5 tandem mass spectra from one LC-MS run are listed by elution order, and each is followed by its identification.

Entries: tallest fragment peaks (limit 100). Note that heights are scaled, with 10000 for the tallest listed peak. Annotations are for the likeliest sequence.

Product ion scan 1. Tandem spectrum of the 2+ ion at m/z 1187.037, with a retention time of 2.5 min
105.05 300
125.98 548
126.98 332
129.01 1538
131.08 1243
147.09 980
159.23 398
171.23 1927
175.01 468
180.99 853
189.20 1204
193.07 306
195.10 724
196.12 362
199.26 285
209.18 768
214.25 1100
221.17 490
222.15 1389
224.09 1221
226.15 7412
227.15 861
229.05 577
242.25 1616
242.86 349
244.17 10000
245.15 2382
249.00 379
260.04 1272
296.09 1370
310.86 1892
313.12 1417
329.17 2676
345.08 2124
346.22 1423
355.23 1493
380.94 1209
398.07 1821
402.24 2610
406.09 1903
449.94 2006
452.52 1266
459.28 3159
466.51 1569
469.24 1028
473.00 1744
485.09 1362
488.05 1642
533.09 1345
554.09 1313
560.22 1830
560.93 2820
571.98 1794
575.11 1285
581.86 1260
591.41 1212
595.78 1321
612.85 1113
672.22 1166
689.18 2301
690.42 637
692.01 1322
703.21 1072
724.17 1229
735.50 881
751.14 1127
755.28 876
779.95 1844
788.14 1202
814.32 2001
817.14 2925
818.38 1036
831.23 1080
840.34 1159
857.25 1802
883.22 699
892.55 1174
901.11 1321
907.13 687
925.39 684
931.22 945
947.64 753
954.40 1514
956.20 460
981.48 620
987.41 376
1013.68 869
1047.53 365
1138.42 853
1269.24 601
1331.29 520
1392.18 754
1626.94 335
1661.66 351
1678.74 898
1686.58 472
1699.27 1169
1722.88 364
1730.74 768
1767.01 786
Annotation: 129.01 y1-H2O, 131.08 a2, 147.09 y1, 226.15 y2-H2O, 244.17 y2, 260.04 b3, 329.17 b4-H2O, 345.08 y3, 406.09 a5, 459.28 y4, 560.22 y5, 672.22 y6-NH3, 689.18 y6, 817.14 y7, 883.22 y16^2, 956.20 b11, 1047.53 y9, 1661.66 y15-NH3, 1678.74 y15
Top hit: ASTSSSSSSSSNQQTEKETNTPK
Est. probability: 99%
Other contenders: none
PTMs: none
Measured neutral mass: 2372.059 Da

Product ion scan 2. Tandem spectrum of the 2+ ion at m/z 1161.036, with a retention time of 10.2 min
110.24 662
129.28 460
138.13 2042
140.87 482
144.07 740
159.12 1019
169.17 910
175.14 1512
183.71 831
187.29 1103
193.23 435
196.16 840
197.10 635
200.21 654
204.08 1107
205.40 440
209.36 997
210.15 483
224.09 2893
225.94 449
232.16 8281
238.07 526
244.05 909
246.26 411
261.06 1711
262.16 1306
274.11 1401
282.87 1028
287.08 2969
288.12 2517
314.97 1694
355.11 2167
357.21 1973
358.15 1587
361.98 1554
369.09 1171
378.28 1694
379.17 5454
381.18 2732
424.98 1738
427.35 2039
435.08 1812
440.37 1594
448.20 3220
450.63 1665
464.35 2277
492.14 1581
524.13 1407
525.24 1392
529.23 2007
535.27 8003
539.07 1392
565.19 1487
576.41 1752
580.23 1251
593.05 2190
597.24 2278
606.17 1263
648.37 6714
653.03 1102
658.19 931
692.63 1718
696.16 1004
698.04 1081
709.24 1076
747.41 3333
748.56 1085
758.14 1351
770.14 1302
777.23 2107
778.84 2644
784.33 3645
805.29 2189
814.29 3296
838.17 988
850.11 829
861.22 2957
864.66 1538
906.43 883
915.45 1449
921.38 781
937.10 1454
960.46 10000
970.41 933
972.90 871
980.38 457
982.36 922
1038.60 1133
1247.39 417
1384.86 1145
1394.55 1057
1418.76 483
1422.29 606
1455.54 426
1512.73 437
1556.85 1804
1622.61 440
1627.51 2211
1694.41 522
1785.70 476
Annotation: 110.24 Imm-H, 159.12 Imm-W, 175.14 y1, 204.08 a2, 232.16 b2, 244.05 y2-H2O, 379.17 b3, 448.20 y3, 492.14 b4, 535.27 y4, 565.19 a5, 593.05 b5, 648.37 y5, 747.41 y6, 748.56 y6 13C, 778.84 y14^2 or b15-H2O^2, 814.29 y15^2, 861.22 y7, 915.45 y17^2, 960.46 y8, 1247.39 y11, 1384.86 y12, 1455.54 y13, 1556.85 y14
Top hit: AC(cam)M(ox)LTTATAHDGDVNVISWSR
Est. probability: 99%
Other contenders: none
PTMs: carbamidomethylation on C2 and oxidation on M3
Measured neutral mass: 2320.057 Da

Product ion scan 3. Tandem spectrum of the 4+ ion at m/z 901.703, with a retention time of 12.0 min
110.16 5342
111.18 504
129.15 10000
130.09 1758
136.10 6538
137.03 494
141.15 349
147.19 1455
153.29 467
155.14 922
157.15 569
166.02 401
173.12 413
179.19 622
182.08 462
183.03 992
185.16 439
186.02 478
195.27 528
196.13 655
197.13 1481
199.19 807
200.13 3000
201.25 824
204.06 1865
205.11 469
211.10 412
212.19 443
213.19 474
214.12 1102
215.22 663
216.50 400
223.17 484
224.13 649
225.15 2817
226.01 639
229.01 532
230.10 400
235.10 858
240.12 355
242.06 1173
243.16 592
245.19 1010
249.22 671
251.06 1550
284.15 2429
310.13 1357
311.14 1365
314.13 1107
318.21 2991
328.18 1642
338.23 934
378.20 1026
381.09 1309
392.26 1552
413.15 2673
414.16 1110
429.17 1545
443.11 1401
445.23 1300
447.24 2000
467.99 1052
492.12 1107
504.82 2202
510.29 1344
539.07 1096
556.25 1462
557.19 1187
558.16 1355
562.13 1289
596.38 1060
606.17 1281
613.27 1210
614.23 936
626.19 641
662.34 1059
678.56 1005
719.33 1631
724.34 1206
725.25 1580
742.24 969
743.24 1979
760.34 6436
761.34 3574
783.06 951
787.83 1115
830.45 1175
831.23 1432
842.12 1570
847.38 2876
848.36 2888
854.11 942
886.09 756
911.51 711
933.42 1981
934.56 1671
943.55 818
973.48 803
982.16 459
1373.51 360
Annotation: 110.16 Imm-H, 129.15 y1-H2O, 136.10 Imm-Y, 147.19 y1, 182.08 b2-H2O, 186.02 y2-H2O, 200.13 b2, 204.06 y2, 224.13 y4^2, 310.13 b3-H2O, 311.14 b3-NH3, 318.21 y3, 328.18 b3, 429.17 y4-H2O, 447.24 y4, 556.25 b5, 719.33 b6, 760.34 y7, 761.34 y7 13C, 830.45 b14^2 or y8-NH3, 847.38 y8, 933.42 b8
Top hit: KAQLDYVDLYLIHSPM(ox)SLKPGEELSPTDENGK
Est. probability: 90%
Other contenders: none
PTMs: oxidation on M16
Measured neutral mass: 3602.783 Da

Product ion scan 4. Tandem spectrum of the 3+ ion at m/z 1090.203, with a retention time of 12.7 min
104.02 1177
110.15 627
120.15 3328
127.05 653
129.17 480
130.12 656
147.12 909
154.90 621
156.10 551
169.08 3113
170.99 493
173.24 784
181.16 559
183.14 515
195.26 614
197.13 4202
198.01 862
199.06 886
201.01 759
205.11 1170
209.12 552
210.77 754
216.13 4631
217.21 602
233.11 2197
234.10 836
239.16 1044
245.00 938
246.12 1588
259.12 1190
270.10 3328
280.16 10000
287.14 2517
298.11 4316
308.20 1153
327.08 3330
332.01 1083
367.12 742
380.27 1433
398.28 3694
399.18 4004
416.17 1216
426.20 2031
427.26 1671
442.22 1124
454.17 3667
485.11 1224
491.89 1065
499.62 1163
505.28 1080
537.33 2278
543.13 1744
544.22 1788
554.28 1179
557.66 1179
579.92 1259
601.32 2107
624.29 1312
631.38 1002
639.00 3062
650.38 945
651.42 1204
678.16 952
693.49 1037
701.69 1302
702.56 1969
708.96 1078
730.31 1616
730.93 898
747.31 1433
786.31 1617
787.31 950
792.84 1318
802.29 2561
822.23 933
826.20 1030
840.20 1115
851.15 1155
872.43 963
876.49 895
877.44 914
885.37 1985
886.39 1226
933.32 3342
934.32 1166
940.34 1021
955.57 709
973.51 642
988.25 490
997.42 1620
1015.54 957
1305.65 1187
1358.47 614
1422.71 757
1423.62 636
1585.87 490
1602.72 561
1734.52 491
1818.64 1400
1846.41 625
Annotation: 104.02 Imm-M, 110.15 Imm-H, 120.15 Imm-F, 129.17 y1-H2O, 130.12 y1-NH3, 147.12 y1, 199.06 b2-NH3, 216.13 b2, 246.12 y2, 259.12 a3, 270.10 b3-NH3, 287.14 b3, 398.28 b4-H2O, 399.18 b4-NH3, 416.17 b4, 454.17 y4, 579.92 b11^2, 601.32 y5, 701.69 b13^2, 786.31 b7, 787.31 b7 13C, 792.84 b15-H2O^2, 802.29 b15^2, 885.37 b8, 886.39 b8 13C, 940.34 y8, 973.51 y19-H2O^2, 997.42 y9, 1305.65 b12, 1422.71 y14, 1423.62 y14 13C, 1585.87 b15-NH3, 1602.72 b15
Top hit: SQAEDVRVEGSFPVTMLPGDGVGPELM(ox)HAVK
Est. probability: 98%
Other contenders: none
PTMs: oxidation on M27
Measured neutral mass: 3267.587 Da

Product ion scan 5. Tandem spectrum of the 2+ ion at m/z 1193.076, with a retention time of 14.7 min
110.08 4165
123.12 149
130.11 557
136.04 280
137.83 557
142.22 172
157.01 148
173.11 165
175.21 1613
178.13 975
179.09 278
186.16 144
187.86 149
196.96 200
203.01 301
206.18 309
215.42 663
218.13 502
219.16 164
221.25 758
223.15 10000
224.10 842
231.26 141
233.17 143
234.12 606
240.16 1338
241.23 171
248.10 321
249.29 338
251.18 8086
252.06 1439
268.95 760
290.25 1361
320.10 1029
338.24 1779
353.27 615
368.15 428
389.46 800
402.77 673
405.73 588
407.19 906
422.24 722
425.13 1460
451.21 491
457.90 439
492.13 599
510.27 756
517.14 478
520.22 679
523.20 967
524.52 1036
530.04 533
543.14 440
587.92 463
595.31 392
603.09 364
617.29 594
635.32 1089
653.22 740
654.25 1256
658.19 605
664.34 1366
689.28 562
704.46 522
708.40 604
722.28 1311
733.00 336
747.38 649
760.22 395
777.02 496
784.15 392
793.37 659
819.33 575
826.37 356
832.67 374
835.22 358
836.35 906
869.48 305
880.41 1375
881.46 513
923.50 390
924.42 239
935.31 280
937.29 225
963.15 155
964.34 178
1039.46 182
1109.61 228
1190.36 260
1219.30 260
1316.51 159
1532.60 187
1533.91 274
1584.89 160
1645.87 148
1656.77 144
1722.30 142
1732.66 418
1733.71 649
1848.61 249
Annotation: 136.04 Imm-Y, 175.21 y1, 223.15 a2, 233.17 b2-H2O, 251.18 b2, 320.10 b3-H2O, 338.24 b3, 389.46 y3, 407.19 b4-H2O, 425.13 b4, 510.27 a5, 517.14 y4, 520.22 b5-H2O, 635.32 b6-H2O, 653.22 b6, 664.34 y5, 722.28 b7-H2O, 793.37 y6, 836.35 b8-NH3, 880.41 y7, 881.46 y7 13C
Top hit: HLSSLDSLESC(cam)YLSEFQTIR
Est. probability: 99%
Other contenders: none
PTMs: carbamidomethylation on C11
Measured neutral mass: 2384.137 Da

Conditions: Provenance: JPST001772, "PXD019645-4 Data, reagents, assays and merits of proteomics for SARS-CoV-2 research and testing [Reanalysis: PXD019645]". The sample was digested using trypsin. Recorded on Orbitrap Fusion Lumos. The fragment scans are low resolution (about ±0.5 m/z).